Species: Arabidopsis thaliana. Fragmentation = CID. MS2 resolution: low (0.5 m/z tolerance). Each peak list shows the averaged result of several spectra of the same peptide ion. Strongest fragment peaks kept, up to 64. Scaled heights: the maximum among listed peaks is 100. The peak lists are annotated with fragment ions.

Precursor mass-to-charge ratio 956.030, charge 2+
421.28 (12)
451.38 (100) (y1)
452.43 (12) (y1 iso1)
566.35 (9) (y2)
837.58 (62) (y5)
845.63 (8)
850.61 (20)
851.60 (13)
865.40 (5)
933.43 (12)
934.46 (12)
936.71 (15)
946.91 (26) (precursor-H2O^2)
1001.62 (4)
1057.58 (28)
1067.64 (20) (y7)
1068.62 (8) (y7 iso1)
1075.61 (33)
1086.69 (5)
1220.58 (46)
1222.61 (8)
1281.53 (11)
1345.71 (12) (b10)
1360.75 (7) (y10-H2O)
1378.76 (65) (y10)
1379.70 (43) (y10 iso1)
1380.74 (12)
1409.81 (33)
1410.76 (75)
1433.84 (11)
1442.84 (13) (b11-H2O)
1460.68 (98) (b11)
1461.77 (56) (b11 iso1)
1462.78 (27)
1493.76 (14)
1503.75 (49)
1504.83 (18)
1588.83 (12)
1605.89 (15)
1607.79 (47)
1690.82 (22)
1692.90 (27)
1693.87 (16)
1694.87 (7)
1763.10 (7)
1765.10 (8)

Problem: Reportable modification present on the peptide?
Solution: Yes. To be listed: an iTRAQ 8-plex tag on the N-terminus and an iTRAQ 8-plex tag on K12.

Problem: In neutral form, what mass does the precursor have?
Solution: That works out to 1910.045 Da: (m/z − 1.00728) × 2.

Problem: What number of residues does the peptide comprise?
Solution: Residue count: 12.

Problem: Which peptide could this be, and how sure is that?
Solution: [+304.2054]-DLPTLDDSLADK[+304.2054], 99%

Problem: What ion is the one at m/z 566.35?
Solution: m/z 566.35: y2, the last 2 residues (DK), charge 1+.

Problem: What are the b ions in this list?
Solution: b10 and b11.

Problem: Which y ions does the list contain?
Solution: y1, y2, y5, y7 and y10.

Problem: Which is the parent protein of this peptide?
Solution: Trigger factor-like protein TIG, Chloroplastic (TIG, Q8S9L5), residues 361 to 372.